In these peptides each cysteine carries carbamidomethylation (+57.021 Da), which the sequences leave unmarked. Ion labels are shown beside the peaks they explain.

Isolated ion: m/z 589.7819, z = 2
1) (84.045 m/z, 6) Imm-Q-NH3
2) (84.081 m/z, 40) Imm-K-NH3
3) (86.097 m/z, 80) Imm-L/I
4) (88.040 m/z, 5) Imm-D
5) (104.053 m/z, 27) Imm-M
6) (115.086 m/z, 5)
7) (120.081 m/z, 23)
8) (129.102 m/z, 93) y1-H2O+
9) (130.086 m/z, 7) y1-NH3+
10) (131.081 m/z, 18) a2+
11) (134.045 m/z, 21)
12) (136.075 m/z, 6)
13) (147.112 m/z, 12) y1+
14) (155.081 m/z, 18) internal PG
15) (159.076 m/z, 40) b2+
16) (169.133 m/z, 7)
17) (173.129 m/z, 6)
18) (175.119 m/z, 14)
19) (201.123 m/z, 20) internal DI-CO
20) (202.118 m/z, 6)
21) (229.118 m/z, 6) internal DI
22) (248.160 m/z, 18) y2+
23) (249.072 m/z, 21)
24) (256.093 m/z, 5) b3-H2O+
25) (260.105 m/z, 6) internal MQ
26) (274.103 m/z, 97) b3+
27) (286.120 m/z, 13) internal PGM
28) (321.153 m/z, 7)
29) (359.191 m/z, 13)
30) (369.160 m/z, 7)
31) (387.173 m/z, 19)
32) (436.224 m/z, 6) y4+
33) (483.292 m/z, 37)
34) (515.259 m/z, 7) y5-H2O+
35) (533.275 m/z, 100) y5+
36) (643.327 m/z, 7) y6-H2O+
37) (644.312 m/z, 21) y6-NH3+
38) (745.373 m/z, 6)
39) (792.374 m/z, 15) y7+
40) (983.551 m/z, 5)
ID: TGDIMQPGMTK (prob. 99%)
Formula: C48H83N13O17S2 | Mass error: +1.8 ppm | Bond coverage: 7 of 10 | Measured neutral mass: 1177.549 Da

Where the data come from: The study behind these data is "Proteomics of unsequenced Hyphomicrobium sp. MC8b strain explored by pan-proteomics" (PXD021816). Biological source: Hyphomicrobium sp. MC8b. Recorded for this sample: strain: MC8b; material: cells; medium: mineral minimal medium; time: exponential phase; genome: PRJEB40967. The proteins were cleaved with trypsin. The instrument in this experiment was Q Exactive HF.